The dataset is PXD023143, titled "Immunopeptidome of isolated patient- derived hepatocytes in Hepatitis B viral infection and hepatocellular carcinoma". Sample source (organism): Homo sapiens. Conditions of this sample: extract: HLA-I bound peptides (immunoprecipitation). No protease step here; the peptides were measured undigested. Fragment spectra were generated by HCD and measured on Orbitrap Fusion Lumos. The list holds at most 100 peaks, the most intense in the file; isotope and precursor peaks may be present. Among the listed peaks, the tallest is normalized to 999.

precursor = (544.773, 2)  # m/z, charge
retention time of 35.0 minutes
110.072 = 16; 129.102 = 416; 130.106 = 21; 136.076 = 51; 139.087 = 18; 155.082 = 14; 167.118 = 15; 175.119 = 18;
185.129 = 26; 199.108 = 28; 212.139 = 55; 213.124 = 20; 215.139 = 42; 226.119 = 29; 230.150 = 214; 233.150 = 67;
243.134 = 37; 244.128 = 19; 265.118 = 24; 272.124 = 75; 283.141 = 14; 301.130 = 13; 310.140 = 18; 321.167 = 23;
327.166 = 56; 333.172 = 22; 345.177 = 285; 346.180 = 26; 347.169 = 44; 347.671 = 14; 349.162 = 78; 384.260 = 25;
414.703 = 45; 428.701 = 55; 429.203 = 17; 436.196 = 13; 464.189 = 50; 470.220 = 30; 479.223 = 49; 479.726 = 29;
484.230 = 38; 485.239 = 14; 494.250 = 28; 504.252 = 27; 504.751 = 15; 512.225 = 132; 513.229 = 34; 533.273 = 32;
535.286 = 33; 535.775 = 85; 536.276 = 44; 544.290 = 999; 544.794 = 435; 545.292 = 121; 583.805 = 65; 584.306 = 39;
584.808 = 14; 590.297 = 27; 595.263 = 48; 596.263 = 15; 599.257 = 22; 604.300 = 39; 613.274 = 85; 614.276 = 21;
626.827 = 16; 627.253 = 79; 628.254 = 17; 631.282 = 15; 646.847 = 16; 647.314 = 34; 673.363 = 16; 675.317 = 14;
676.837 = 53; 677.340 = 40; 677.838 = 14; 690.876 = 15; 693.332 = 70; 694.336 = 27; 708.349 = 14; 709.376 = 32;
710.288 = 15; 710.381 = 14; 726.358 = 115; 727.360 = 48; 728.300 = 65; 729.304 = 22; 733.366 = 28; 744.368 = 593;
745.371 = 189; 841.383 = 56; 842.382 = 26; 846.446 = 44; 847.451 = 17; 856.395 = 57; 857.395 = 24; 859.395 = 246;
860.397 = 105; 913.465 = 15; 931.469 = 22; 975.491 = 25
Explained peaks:
y2 +TL 233.15
y4 +HY 533.27
y5 +G 590.30
y6 +G 647.31
y7 +P 744.37
y8 +D 859.40
y9++ +K 494.25
b2 +TK 230.15
b3 +D 345.18
b7 693.33
b7++ 347.17
b8 +Y 856.40
b8++ 428.70
b9++ +T 479.22
y2-H2O 215.14
y7-H2O 726.36
y8-H2O 841.38
b2-H2O 212.14
b2-NH3 213.12
b3-H2O 327.17
b7-H2O 675.32
b9-H2O++ 470.22
internal PG 155.08
internal KD 244.13
internal YT 265.12
internal HY 301.13
internal PGGH 349.16
internal PGGHY 512.23
internal PGGHYT 613.27
imm H 110.07
imm Y 136.08
b3 isotope 346.18
b7++ isotope 347.67
b8++ isotope 429.20
b9++ isotope 479.73
internal PGGHY isotope 513.23
internal PGGHYT isotope 614.28
b7 isotope 694.34
y7-H2O isotope 727.36
y7 isotope 745.37
y8-H2O isotope 842.38
b8 isotope 857.40
y8 isotope 860.40
Putative peptide: TKDPGGHYTL [0.99]
Explained intensity: 47% | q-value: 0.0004 | Protein: Alanine--glyoxylate aminotransferase (AGXT, P21549) | Taxon: Homo sapiens | Precursor neutral mass: 1087.531 Da